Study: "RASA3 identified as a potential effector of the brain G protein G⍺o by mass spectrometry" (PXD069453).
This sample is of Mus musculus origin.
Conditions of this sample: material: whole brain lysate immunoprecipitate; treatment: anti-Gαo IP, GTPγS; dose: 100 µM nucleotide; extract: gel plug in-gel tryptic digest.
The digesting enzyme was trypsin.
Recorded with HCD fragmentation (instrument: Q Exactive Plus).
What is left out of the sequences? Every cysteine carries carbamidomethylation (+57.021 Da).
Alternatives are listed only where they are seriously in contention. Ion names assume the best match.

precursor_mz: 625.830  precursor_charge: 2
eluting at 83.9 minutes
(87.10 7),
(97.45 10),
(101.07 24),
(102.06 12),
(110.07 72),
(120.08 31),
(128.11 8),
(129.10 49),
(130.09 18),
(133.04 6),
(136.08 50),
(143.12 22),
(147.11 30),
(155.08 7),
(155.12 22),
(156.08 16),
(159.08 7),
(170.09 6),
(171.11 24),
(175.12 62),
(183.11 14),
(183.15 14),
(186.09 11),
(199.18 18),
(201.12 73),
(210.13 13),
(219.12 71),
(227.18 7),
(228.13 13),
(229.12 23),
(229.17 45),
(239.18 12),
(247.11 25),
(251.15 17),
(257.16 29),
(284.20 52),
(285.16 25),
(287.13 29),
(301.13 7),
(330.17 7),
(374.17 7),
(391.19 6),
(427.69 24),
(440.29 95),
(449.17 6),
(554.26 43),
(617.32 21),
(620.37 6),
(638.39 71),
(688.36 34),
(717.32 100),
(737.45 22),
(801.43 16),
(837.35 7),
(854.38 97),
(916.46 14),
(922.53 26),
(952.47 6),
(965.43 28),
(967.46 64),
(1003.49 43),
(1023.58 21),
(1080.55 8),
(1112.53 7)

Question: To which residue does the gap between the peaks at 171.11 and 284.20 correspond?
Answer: The difference is 113.09, which corresponds to leucine or isoleucine (L/I), residue mass 113.08.

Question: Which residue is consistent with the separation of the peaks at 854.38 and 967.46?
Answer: Taking the difference yields 113.08, in agreement with leucine or isoleucine (L/I), residue mass 113.08.

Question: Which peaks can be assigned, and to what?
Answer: 175.12 [y1 +R] | 391.19 [y3 +SE] | 554.26 [y4 +Y] | 717.32 [y5 +Y] | 854.38 [y6 +H] | 427.69 [y6 2+] | 967.46 [y7 +L] | 1080.55 [y8 +I] | 171.11 [b2 +GL] | 284.20 [b3 +I] | 287.13 [y2-NH3] | 374.17 [y3-NH3] | 837.35 [y6-NH3] | 143.12 [a2] | 617.32 [precursor-NH3 2+] | 102.06 [imm(E)] | 110.07 [imm(H)] | 136.08 [imm(Y)]

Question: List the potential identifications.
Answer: GLILHYYSER
Confidence: confident

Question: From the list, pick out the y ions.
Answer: y1, y3, y4, y5, y6, y7 and y8.

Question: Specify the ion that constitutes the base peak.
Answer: m/z 717.32: y5, the last 5 residues (YYSER), charge 1+.